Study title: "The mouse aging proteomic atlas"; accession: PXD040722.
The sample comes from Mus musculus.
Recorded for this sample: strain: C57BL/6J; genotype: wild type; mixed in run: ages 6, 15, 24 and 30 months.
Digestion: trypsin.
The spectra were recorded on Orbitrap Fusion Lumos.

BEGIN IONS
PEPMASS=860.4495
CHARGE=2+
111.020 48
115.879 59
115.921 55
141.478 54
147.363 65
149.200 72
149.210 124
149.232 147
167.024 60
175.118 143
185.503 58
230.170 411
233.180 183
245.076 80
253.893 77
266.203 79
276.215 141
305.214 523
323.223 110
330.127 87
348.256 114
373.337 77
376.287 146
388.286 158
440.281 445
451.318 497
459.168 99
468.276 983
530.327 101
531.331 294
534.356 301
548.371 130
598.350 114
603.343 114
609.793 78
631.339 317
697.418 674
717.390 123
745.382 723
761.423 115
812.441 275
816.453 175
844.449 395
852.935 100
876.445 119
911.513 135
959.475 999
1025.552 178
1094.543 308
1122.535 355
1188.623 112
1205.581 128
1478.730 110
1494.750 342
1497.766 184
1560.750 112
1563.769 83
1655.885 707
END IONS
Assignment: [TMTpro]-YYNVDYM[Oxidation]K[TMTpro]
Assignment confidence: 99%
Other contenders: -
Mods: a TMTpro tag on the N-terminus, oxidation on M7 and a TMTpro tag on K8; Precursor mass error: +0.6 ppm; Bonds covered: 7 of 7; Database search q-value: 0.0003; From protein: Myomesin-3 (Myom3, A2ABU4); Position in protein: 1246-1253; Species: Mus musculus; Residues whose order the peaks leave open: none
Peaks accounted for: 305.214 = tag ion | 440.281 = a1 | 451.318 = y1 | 468.276 = b1 | 534.356 = y2-CH4SO | 598.350 = y2 | 603.343 = a2 | 631.339 = b2 | 697.418 = y3-CH4SO | 717.390 = a3 | 745.382 = b3 | 761.423 = y3 | 812.441 = y4-CH4SO | 816.453 = a4 | 844.449 = b4 | 876.445 = y4 | 911.513 = y5-CH4SO | 959.475 = b5 | 1025.552 = y6-CH4SO | 1094.543 = a6 | 1122.535 = b6 | 1188.623 = y7-CH4SO | 1205.581 = b7-CH4SO